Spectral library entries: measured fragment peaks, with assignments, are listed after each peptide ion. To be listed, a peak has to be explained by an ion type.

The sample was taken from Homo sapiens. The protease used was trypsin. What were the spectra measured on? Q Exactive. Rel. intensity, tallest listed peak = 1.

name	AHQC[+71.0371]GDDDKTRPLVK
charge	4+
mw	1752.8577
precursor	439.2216
mass/charge Abundance annotation
70.066 0.509 imm. P
72.081 0.535 imm. V
84.045 0.188 imm. Q-NH3
84.081 1.000 imm. K-NH3
86.097 0.138 imm. L/I
88.040 0.248 imm. D
101.071 0.114 imm. Q
110.072 0.967 imm. H
129.102 0.881 y1-H2O
130.086 0.542 y1-NH3
147.113 0.432 y1
181.109 0.236 a2
209.104 0.844 b2
337.162 0.165 b3
421.285 0.148 y7²⁺
713.469 0.249 y6
824.534 0.146 y7-NH3
956.590 0.642 y8
1071.614 0.425 y9
1243.664 0.245 y11
1527.750 0.219 y13-H2O
END
Estimated confidence: almost certain, 99%